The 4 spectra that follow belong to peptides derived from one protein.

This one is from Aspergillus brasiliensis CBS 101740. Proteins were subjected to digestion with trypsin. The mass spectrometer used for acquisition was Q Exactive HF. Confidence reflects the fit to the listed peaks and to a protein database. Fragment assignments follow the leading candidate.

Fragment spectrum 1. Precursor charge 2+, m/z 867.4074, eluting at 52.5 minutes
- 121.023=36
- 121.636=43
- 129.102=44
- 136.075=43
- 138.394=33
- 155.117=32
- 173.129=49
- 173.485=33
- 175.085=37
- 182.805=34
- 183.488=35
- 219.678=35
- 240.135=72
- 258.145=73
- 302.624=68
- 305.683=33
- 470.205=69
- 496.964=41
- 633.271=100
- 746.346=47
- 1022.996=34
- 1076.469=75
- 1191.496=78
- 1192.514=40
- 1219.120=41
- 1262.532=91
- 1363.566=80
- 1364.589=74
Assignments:
470.205 → y3
633.271 → y4
746.346 → y5
1076.469 → y9
1191.496 → y10
1262.532 → y11
1363.566 → y12
258.145 → b3
129.102 → y1-H2O
240.135 → b3-H2O
136.075 → immonium Y
First choice: LGSITADGSADIYC[Carbamidomethyl]YK
How sure: 0.99
Close rivals: none

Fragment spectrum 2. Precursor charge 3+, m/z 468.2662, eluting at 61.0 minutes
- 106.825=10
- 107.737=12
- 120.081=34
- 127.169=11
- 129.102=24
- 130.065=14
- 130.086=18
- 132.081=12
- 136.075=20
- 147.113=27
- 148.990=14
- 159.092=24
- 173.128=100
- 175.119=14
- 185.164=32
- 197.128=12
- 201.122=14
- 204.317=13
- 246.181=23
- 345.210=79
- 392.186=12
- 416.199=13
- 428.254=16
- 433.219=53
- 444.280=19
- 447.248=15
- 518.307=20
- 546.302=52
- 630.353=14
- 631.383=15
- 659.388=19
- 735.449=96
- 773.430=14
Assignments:
147.113 → y1
345.210 → y3
444.280 → y4
630.353 → y5
433.219 → b3
546.302 → b4
659.388 → b5
773.430 → b6
129.102 → y1-H2O
130.086 → y1-NH3
416.199 → b3-NH3
518.307 → a4
197.128 → int VP
120.081 → immonium F
159.092 → immonium W
First choice: RFELINWVPTK
How sure: 0.99
Close rivals: none

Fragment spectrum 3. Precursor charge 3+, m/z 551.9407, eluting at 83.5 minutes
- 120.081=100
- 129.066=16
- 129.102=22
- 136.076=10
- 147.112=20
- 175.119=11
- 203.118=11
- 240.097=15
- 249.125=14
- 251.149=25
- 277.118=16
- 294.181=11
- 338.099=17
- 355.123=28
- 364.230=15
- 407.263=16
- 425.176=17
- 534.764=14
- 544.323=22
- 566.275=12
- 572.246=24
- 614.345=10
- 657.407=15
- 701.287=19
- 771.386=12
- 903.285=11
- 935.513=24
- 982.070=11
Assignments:
147.112 → y1
294.181 → y2
407.263 → y3
544.323 → y4
657.407 → y5
935.513 → y7
129.102 → y1-H2O
240.097 → b2-NH3
355.123 → b3-NH3
425.176 → b4-H2O
572.246 → b5-H2O
701.287 → b6-H2O
249.125 → int FE-CO
251.149 → int LH
277.118 → int FE
120.081 → immonium F
First choice: QQDAFEFMLHLFK
How sure: 0.99
Close rivals: none

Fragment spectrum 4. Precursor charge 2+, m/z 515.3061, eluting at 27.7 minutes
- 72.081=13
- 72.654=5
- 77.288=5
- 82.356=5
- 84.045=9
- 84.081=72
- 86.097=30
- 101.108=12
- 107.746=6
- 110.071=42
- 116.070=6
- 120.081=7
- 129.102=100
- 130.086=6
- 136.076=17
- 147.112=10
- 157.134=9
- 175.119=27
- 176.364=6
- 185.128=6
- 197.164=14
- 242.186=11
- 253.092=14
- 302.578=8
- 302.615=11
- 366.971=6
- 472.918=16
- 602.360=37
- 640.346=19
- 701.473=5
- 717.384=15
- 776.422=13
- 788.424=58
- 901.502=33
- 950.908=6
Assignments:
175.119 → y1
602.360 → y6
717.384 → y7
788.424 → y8
901.502 → y9
242.186 → b2
101.108 → a1
84.081 → immonium K-NH3
86.097 → immonium L/I
First choice: KLADGILSGR
How sure: 0.99
Close rivals: none

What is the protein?
Ubiquitin carboxyl-terminal hydrolase (ASPBRDRAFT_191639, A0A1L9UV15).

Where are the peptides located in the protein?
LGSITADGSADIYCYK (225-240), KLADGILSGR (354-363), QQDAFEFMLHLFK (407-419), RFELINWVPTK (534-544).

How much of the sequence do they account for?
50/780 residues (6%).